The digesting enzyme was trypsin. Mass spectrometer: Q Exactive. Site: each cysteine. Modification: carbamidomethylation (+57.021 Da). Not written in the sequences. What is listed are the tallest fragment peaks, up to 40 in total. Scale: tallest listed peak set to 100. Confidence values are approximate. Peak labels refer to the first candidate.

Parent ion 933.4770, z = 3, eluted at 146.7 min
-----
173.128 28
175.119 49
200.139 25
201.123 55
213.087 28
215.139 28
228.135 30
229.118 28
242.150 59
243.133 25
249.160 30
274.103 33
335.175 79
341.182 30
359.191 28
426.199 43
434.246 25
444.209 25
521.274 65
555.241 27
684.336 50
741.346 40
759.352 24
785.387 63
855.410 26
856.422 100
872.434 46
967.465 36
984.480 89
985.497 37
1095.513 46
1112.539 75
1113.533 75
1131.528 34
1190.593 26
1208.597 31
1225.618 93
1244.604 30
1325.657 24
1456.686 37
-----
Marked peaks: 335.18 (y3 +GMK) | 434.25 (y4 +V) | 521.27 (y5 +S) | 684.34 (y6 +Y) | 785.39 (y7 +T) | 856.42 (y8 +A) | 984.48 (y9 +Q) | 1112.54 (y10 +Q) | 1225.62 (y11 +L) | 274.10 (b3 +ESG) | 444.21 (b5 +LG) | 759.35 (b8 +ESV) | 872.43 (b9 +I) | 1244.60 (b13) | 1095.51 (y10-NH3) | 1208.60 (y11-NH3) | 426.20 (b5-H2O) | 555.24 (b6-H2O) | 741.35 (b8-H2O) | 1456.69 (b15-H2O) | 173.13 (internal IS-CO) | 201.12 (internal IS) | 215.14 (internal LE-CO) | 228.14 (internal GLG) | 242.15 (internal LQ) | 243.13 (internal LE) | 1113.53 (y10 isotope)
Top candidate: ESGLGESVISDGLETVLQQATYSVGMK
Certainty: 99%
Next best: none close
Formula: C119H196N30O45S
Calculated monoisotopic mass: 2797.3692 Da
Precursor error: +14.3 ppm
Explained intensity: 77%
Measured neutral mass: 2797.409 Da
Residues whose order the peaks leave open: E1-G3, L4-G5, E6-V8, S10-L13, E14-V16, G25-K27